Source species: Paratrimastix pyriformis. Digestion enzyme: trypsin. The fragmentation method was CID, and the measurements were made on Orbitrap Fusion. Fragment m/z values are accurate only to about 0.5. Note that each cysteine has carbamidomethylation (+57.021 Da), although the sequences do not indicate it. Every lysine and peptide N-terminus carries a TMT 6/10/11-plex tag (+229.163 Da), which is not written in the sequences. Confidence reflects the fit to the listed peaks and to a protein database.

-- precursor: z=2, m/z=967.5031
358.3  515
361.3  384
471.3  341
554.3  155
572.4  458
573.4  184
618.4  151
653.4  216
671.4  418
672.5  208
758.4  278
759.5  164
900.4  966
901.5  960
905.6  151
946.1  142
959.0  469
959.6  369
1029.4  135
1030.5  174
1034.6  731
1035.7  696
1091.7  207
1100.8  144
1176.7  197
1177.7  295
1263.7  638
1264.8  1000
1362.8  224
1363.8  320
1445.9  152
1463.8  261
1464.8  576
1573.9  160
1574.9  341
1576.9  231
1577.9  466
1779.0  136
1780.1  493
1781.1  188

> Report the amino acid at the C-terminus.
It is arginine (R).

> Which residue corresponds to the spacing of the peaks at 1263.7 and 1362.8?
Measured gap 99.1 versus residue mass 99.1: a match to valine (V).

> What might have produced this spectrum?
QLTVSFEGPQGAEWR, 0.99

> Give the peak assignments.
b1 at 358.3, y2 at 361.3, b2 at 471.3, b3-H2O at 554.3, b3 at 572.4, b3 isotope at 573.4, y5 at 618.4, b4-H2O at 653.4, b4 at 671.4, b4 isotope at 672.5, b5 at 758.4, b5 isotope at 759.5, y8 at 900.4, b6 at 905.6, p-H2O++ at 959.0, y9 at 1029.4, b7 at 1034.6, b8 at 1091.7, y10 at 1176.7, y11 at 1263.7, y12 at 1362.8, y13 at 1463.8, b13 at 1573.9, y14 at 1576.9

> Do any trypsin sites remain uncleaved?
No.

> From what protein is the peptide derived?
Highly reducing polyketide synthase sdnO (PAPYR_8743, A0ABQ8UFG9), residues 3050 to 3064.